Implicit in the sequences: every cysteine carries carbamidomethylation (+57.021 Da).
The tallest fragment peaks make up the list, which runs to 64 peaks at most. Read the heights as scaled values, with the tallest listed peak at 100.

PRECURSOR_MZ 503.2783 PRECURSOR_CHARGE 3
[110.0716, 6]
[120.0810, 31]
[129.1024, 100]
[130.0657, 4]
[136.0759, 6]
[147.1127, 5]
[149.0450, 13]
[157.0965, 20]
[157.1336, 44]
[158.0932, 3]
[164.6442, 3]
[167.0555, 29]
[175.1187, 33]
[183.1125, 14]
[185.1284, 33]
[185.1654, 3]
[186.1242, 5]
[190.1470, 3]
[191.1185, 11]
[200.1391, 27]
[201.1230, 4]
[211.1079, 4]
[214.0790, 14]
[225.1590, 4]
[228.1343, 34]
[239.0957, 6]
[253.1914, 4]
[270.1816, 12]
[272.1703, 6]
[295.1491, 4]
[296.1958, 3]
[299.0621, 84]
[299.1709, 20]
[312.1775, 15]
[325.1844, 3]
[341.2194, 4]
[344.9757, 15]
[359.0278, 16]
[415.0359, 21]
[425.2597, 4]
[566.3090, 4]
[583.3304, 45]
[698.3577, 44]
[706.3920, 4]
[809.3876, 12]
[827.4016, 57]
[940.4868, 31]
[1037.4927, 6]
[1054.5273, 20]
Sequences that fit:
- GVIALNLEDGTIHR | 99%
Modified residues: none; Calculated monoisotopic mass: 1506.8154 Da; Precursor error: -1.6 ppm; Matched intensity: 65%; Bonds covered: 11 of 13; Protein match: FAD-dependent oxidoreductase 2 FAD-binding domain-containing protein (DPMN_021445, A0A9D4NIK6); Position in protein: 40-53; Taxon: Dreissena polymorpha; Neutral mass: 1506.813 Da
Labelled peaks:
175.1187 → y1
312.1775 → y2
425.2597 → y3
583.3304 → y5
698.3577 → y6
827.4016 → y7
940.4868 → y8
1054.5273 → y9
157.0965 → b2
270.1816 → b3
341.2194 → b4
158.0932 → y1-NH3
295.1491 → y2-NH3
566.3090 → y5-NH3
809.3876 → y7-H2O
1037.4927 → y9-NH3
129.1024 → a2
157.1336 → int. IA-CO
185.1284 → int. IA
200.1391 → int. LN-CO
228.1343 → int. LN
299.1709 → int. ALN
110.0716 → imm(H)

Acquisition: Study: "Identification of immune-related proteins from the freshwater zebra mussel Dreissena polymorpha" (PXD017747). Species: Dreissena polymorpha. enzyme=trypsin. Mass spectrometer: Q Exactive HF.